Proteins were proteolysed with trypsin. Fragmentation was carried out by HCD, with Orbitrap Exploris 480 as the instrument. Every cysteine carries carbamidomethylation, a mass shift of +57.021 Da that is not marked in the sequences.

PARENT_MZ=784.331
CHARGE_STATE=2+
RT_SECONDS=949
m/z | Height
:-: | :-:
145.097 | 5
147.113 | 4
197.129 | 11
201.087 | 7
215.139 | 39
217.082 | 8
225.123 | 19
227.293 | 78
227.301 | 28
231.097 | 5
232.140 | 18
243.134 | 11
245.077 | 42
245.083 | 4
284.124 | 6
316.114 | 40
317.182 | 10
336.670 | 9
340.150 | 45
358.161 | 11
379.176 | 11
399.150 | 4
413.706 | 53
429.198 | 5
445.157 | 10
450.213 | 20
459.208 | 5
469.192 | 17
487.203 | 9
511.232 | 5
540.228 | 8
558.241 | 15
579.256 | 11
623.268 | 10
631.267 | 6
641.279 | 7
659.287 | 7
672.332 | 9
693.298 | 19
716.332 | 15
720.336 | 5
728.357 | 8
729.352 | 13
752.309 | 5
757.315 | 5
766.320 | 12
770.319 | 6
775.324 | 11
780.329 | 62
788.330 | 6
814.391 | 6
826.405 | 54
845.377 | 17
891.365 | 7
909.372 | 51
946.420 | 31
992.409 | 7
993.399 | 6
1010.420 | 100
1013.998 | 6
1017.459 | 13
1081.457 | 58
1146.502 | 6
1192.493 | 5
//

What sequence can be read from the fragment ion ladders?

Taking the precursor at m/z 784.331 with its charge of 2+, we get a neutral mass of 1566.647 Da.

y series (read from the C-terminus; start 19.018, water plus a proton):
y2 232.140: +213.122 = a gap (could be G + R, or N + V, in either order)
y3 379.176: +147.036 = M(+15.99)
y4 450.213: +71.037 = A
y5 579.256: +129.043 = E
y6 693.298: +114.042 = N
y7 780.329: +87.031 = S
y8 909.372: +129.043 = E
y9 1010.420: +101.048 = T
y10 1081.457: +71.037 = A
Subtract the last y ion from the whole peptide (MH+): 486.20 = an unread stretch

We read the b series from the N-terminus, starting from a proton (1.007):
b2 243.134: +242.127 = a gap (could be E + L/I, or K + N, in either order)
b3 358.161: +115.027 = D
b4 487.203: +129.042 = E
b5 558.241: +71.038 = A
b6 659.287: +101.046 = T
b7 788.330: +129.043 = E

That gives [gap 242.127]DEATESNEAM[Oxidation][gap 213.122]; these steps do not settle the rest.

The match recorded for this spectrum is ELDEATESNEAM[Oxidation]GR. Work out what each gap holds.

EL accounts for the 242.127 gap (calc. 242.127).
GR accounts for the 213.122 gap (calc. 213.123).
The whole peptide comes to 1566.647 Da, against 1566.647 measured.

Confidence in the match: 99%
Peak labels: 201.09 internal-EA, 215.14 a2, 217.08 internal-ES, 225.12 b2-H2O, 231.10 internal-TE, 232.14 y2, 243.13 b2, 245.08 internal-DE, 316.11 internal-DEA, 340.15 b3-H2O, 358.16 b3, 379.18 y3, 429.20 internal-LDEA, 450.21 y4, 459.21 a4, 469.19 b4-H2O, 487.20 b4, 540.23 b5-H2O, 558.24 b5, 579.26 y5, 641.28 b6-H2O, 659.29 b6, 693.30 y6, 716.33 y7-CH4SO, 770.32 b7-H2O, 775.32 precursor-H2O++, 780.33 y7, 788.33 b7, 845.38 y8-CH4SO, 891.37 y8-H2O, 909.37 y8, 946.42 y9-CH4SO, 992.41 y9-H2O, 993.40 y9-NH3, 1010.42 y9, 1017.46 y10-CH4SO, 1081.46 y10, 1146.50 y11-CH4SO, 1192.49 y11-H2O